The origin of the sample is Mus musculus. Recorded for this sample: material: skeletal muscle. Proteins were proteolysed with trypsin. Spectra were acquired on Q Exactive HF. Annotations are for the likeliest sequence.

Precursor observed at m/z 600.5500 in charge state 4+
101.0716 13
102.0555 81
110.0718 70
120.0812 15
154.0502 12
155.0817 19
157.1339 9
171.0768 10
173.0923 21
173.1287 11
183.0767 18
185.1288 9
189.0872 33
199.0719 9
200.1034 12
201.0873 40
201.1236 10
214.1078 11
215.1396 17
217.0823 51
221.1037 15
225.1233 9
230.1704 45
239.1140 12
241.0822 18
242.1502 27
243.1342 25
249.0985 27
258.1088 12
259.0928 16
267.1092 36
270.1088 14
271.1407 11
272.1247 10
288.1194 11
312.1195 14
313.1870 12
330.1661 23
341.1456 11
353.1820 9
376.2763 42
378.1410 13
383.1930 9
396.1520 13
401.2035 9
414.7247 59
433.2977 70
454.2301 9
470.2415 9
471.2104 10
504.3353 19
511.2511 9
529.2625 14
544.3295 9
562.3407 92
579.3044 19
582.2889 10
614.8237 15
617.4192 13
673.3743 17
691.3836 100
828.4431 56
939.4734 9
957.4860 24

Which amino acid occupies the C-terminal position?
K = lysine.

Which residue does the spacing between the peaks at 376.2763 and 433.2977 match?
Observed 57.0214, residue mass 57.0215, matched to glycine (G).

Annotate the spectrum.
y4 691.38
y3 562.34
imm(E) 102.06
y2 433.30
imm(H) 110.07
y5 2+ 414.72
y5 828.44
b2 217.08
cleaved tag 230.17
y1 376.28
EA internal 201.09
EH internal 267.11
a2 189.09
LQ internal 242.15
EH-H2O internal 249.10
EL internal 243.13
y6 957.49
b3 330.17
EA-CO internal 173.09
y8 2+ 579.30
EA-H2O internal 183.08
EE-H2O internal 241.08
y4-H2O 673.37
EL-CO internal 215.14
EE internal 259.09
y9 2+ 614.82
EAS-H2O internal 270.11
b5 529.26
imm(Q) 101.07
EHE-H2O internal 378.14
EHE internal 396.15
LQA internal 313.19
QA internal 200.10
EH-CO internal 239.11
SL-CO internal 173.13
QAA internal 271.14
EAS internal 288.12
b6-H2O 582.29
AEA internal 272.12
SL internal 201.12
EL-H2O internal 225.12
y6-H2O 2+ 470.24
b2-H2O 199.07
y6-H2O 939.47
y3-H2O 544.33
EASL internal 401.20
b5-H2O 511.25
AL-CO internal 157.13
AL internal 185.13

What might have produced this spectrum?
SELQAALEEAEASLEHEEGK[+229.1629], almost certain, 98%

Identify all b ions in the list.
b2, b3 and b5.

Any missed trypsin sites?
No missed sites.